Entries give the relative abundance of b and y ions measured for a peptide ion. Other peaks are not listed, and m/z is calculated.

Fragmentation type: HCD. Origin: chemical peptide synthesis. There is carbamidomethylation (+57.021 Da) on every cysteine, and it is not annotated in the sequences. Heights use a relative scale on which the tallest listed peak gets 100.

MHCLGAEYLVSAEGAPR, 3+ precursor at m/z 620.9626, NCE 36
1174.538 -> 4 (b10) / 1075.470 -> 17 (b9) / 962.386 -> 53 (b8) / 899.495 -> 7 (y9) / 799.323 -> 48 (b7) /
786.410 -> 54 (y8) / 687.342 -> 100 (y7) / 670.280 -> 20 (b6) / 600.310 -> 35 (y6) / 599.243 -> 8 (b5) /
542.221 -> 9 (b4) / 529.273 -> 32 (y5) / 429.137 -> 16 (b3) / 400.230 -> 59 (y4) / 400.165 -> 6 (b7(2+)) /
300.125 -> 5 (b5(2+)) / 272.172 -> 17 (y2) / 269.107 -> 12 (b2) / 175.119 -> 11 (y1)

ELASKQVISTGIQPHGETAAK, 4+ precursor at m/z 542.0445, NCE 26
938.469 -> 5 (y9) / 818.936 -> 2 (y16(2+)) / 810.410 -> 31 (y8) / 756.425 -> 11 (b7) / 754.907 -> 2 (y15(2+)) /
713.358 -> 3 (y7) / 705.373 -> 15 (y14(2+)) / 679.376 -> 2 (y20(3+)) / 657.357 -> 3 (b6) / 648.831 -> 100 (y13(2+)) /
641.681 -> 22 (y19(3+)) / 618.002 -> 5 (y18(3+)) / 605.315 -> 23 (y12(2+)) / 588.992 -> 3 (y17(3+)) / 576.299 -> 3 (y6) /
554.791 -> 24 (y11(2+)) / 529.298 -> 2 (b5) / 526.280 -> 2 (y10(2+)) / 470.584 -> 1 (y14(3+)) / 435.258 -> 1 (b8(2+)) /
432.890 -> 1 (y13(3+)) / 405.709 -> 4 (y8(2+)) / 403.879 -> 2 (y12(3+)) / 390.235 -> 1 (y4) / 378.716 -> 3 (b7(2+)) /
357.182 -> 1 (y7(2+)) / 314.171 -> 1 (b3) / 243.134 -> 5 (b2) / 218.150 -> 1 (y2) / 147.113 -> 4 (y1)

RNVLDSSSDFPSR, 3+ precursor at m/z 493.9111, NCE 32
974.454 -> 20 (b9) / 882.395 -> 6 (y8) / 795.363 -> 8 (y7) / 772.395 -> 15 (b7) / 708.331 -> 46 (y6) /
685.363 -> 32 (b6) / 621.299 -> 59 (y5) / 598.331 -> 73 (b5) / 506.272 -> 100 (y4) / 483.304 -> 32 (b4) /
370.220 -> 58 (b3) / 359.204 -> 100 (y3) / 271.151 -> 7 (b2) / 262.151 -> 5 (y2) / 253.640 -> 8 (y4(2+)) /
242.156 -> 7 (b4(2+)) / 180.106 -> 9 (y3(2+)) / 175.119 -> 63 (y1)

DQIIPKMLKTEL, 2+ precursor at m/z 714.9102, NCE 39
1072.643 -> 1 (y9) / 959.559 -> 5 (y8) / 862.507 -> 1 (y7) / 826.449 -> 1 (b7) / 734.412 -> 2 (y6) /
603.371 -> 2 (y5) / 490.287 -> 6 (y4) / 480.283 -> 1 (y8(2+)) / 362.192 -> 1 (y3) / 357.177 -> 20 (b3) /
244.093 -> 100 (b2) / 132.102 -> 4 (y1)

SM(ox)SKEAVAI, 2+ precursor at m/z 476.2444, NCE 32
820.387 -> 21 (b8) / 749.350 -> 46 (b7) / 717.414 -> 11 (y7) / 650.281 -> 64 (b6) / 630.382 -> 2 (y6) /
579.244 -> 14 (b5) / 450.202 -> 5 (b4) / 410.697 -> 1 (b8(2+)) / 375.179 -> 4 (b7(2+)) / 325.644 -> 11 (b6(2+)) /
322.107 -> 8 (b3) / 302.207 -> 2 (y3) / 235.075 -> 22 (b2) / 203.139 -> 85 (y2) / 132.102 -> 100 (y1)

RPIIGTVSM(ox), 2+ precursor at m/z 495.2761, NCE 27
824.499 -> 29 (b8) / 737.467 -> 63 (b7) / 736.391 -> 1 (y7) / 638.398 -> 14 (b6) / 623.307 -> 2 (y6) /
537.351 -> 3 (b5) / 510.223 -> 3 (y5) / 480.329 -> 11 (b4) / 453.201 -> 1 (y4) / 412.753 -> 4 (b8(2+)) /
369.237 -> 1 (b7(2+)) / 367.245 -> 6 (b3) / 352.154 -> 6 (y3) / 319.703 -> 1 (b6(2+)) / 254.161 -> 2 (b2) /
253.085 -> 100 (y2) / 166.053 -> 51 (y1)